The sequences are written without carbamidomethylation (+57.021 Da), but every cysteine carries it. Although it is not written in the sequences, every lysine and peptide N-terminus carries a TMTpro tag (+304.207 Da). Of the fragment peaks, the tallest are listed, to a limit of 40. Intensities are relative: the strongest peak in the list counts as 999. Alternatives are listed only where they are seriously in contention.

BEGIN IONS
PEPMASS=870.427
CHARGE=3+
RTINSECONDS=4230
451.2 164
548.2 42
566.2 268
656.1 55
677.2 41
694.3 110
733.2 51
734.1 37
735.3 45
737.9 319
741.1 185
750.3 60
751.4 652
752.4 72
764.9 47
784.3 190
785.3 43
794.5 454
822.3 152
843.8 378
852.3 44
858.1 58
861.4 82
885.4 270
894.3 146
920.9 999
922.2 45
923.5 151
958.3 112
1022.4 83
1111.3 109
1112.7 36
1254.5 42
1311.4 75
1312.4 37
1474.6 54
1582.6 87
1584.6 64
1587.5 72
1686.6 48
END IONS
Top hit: DCGFPDEGEYIVTAGQDK, probability 99%
Modifications: only the fixed ones
Molecular formula: C101[13C]14H175N23[15N]4O39S
Theoretical neutral mass: 2608.2612 Da
Matched intensity: 83%
Precursor neutral mass: 2608.259 Da
Order not shown by the fragments: D1-F4, P5-E9
Fragment ions: 451.2 [y1] | 548.2 [y2-H2O] | 566.2 [y2] | 656.1 [b9²⁺] | 694.3 [y3] | 733.2 [y4-H2O] | 737.9 [b10²⁺] | 751.4 [y4] | 752.4 [y4+i] | 784.3 [b4] | 794.5 [b11²⁺] | 822.3 [y5] | 843.8 [b12²⁺] | 885.4 [b13-H2O²⁺] | 894.3 [b13²⁺] | 920.9 [b14-H2O²⁺] | 923.5 [y6] | 958.3 [b15²⁺] | 1022.4 [y7] | 1311.4 [b9] | 1312.4 [b9+i] | 1474.6 [b10] | 1587.5 [b11] | 1686.6 [b12]

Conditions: Sample from Homo sapiens. Digestion enzyme: trypsin. Spectra were recorded on Orbitrap Fusion Lumos using CID fragmentation. Fragment masses are of low resolution, good to about 0.5 m/z.